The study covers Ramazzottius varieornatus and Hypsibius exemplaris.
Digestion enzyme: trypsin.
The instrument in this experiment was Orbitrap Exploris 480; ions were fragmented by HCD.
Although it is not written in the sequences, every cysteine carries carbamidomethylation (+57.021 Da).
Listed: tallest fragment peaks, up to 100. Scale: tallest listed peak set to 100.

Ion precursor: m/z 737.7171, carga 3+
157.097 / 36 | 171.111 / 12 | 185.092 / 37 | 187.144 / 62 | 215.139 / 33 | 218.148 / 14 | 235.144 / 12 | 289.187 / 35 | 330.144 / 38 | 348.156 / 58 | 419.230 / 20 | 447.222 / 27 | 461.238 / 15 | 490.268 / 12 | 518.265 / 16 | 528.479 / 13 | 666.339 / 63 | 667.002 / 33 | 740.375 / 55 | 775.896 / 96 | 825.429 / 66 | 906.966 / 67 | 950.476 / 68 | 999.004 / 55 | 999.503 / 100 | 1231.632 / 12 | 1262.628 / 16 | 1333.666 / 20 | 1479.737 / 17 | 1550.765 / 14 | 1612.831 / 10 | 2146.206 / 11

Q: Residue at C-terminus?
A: Lysine (K)

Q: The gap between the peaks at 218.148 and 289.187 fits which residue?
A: They sit 71.039 apart, and that matches alanine (A) (residue mass 71.037).

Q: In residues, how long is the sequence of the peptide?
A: 21 residues in total.

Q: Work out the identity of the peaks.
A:
218.15,y2
289.19,y3
461.24,y5
1231.63,y12
1479.74,y14
740.38,y14++
1550.77,y15
775.90,y15++
825.43,y16++
906.97,y17++
950.48,y18++
999.00,y19++
666.34,y19+++
215.14,b2
187.14,a2
157.10,VG internal
171.11,VA internal
185.09,PS internal
330.14,PSY-H2O internal
348.16,PSY internal
419.23,VAFT internal
447.22,PSYV internal
518.27,PSYVA internal
999.50,y19++ isotope

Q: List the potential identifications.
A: ITPSYVAFTSEGERLVGDAAK
Probability: 0.99
Runners-up: -